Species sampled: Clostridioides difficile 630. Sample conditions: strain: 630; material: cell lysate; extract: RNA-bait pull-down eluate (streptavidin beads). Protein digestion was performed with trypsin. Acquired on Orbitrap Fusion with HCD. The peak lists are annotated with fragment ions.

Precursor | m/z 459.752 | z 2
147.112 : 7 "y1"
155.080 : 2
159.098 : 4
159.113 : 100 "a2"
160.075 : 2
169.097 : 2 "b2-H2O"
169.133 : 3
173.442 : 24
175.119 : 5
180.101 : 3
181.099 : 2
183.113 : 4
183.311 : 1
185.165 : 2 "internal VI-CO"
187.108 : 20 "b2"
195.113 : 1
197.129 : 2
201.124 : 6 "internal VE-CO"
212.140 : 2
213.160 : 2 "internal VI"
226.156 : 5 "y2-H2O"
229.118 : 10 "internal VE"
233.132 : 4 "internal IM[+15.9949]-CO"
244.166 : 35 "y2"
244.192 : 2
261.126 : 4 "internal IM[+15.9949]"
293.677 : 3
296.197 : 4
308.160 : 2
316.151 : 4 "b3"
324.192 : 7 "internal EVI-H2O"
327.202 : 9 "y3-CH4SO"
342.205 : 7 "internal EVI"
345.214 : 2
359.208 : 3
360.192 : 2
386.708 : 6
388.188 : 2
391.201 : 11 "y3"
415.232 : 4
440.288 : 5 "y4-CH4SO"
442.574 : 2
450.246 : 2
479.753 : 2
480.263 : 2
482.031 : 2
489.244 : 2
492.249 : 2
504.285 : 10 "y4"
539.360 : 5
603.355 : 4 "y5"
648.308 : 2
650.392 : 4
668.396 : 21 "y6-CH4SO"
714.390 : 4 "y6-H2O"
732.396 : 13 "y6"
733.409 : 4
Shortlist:
1. SVEVIM[+15.9949]PK	99%
Formula: C40H71N9O13S
Explained intensity: 72%
Backbone bonds with an ion: 6 of 7
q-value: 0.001
Taxon: Clostridioides difficile
Neutral mass: 917.489 Da